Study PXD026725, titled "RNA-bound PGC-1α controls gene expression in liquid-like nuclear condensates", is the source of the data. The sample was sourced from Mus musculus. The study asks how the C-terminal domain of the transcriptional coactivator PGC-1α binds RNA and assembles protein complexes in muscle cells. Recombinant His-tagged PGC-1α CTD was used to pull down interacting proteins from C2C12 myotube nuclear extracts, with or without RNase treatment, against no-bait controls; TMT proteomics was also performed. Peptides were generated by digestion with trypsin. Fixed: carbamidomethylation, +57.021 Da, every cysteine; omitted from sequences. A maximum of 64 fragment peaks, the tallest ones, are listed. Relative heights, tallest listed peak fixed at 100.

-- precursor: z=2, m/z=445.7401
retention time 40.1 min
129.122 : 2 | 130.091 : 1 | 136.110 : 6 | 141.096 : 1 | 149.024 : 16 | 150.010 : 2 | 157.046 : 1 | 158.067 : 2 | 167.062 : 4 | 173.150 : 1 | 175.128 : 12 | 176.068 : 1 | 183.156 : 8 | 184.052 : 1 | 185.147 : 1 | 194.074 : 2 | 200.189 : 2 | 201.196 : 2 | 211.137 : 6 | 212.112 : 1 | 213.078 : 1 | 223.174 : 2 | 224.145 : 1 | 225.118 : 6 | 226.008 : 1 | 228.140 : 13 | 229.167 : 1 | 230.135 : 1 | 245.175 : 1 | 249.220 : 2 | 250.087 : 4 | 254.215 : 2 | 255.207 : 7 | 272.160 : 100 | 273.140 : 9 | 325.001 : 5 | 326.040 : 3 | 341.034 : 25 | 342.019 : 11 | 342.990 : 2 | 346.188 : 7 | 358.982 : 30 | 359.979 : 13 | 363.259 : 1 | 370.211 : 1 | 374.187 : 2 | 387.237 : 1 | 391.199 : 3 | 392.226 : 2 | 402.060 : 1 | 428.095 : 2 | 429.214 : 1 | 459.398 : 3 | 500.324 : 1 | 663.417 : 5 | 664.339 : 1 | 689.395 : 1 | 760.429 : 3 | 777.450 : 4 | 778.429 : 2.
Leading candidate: LNYLDPR - 25%
Observed mass: 889.466 Da
Fragment ions:
228.140 b2
391.199 b3